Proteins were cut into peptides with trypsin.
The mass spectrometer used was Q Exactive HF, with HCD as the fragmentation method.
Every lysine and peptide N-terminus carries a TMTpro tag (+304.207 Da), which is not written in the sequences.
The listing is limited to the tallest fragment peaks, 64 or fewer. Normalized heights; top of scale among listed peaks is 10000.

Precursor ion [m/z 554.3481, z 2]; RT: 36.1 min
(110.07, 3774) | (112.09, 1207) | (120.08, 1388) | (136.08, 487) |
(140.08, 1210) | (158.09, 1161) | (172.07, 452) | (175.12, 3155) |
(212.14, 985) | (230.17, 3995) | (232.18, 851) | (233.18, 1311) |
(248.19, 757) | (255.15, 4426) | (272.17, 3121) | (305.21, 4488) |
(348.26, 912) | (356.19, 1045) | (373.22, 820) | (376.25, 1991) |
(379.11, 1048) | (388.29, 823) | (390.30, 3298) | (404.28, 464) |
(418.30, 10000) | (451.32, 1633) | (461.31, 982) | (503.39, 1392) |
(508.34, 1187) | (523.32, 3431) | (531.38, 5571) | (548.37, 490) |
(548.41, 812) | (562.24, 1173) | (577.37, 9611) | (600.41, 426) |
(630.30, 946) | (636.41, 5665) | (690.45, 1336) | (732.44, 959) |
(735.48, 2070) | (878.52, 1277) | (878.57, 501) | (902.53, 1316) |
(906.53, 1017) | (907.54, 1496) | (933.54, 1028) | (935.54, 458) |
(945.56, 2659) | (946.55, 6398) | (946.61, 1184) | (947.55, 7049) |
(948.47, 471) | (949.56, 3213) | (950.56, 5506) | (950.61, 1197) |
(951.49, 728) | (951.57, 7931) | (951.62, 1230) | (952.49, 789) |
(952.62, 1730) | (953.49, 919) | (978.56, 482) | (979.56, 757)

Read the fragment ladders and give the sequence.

Neutral mass 1106.682 Da (precursor m/z 554.3481, 2+).

y ladder as read from the C-terminus, with water plus a proton (19.018) as the base:
y1 175.12: +156.10 = R
y2 272.17: +97.05 = P
y3 373.22: +101.05 = T
y? 732.44: +359.22 = residues left unassigned
Step from the last y ion to MH+: 375.25 = A with the terminal +304.21

b series, N-terminal residue first, counted from a proton (1.007):
b1 376.25: +375.24 = A with the terminal +304.21
b2 523.32: +147.07 = F
b3 636.41: +113.09 = L/I
b4 735.48: +99.07 = V
MH+ - H2O - last b ion: 354.20 = residues left unassigned

It matches AFLVTPR, which is 1106.677 Da by calculation. The ladders do not distinguish L from I.

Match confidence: 99%
Fragment assignments: 112.09 (imm R-NH3); 120.08 (imm F); 158.09 (y(1)-NH3); 175.12 (y(1)); 255.15 (y(2)-NH3); 272.17 (y(2)); 305.21 (cleaved tag); 348.26 (a(1)); 356.19 (y(3)-NH3); 373.22 (y(3)); 376.25 (b(1)); 523.32 (b(2)); 636.41 (b(3)); 732.44 (y(6)); 735.48 (b(4))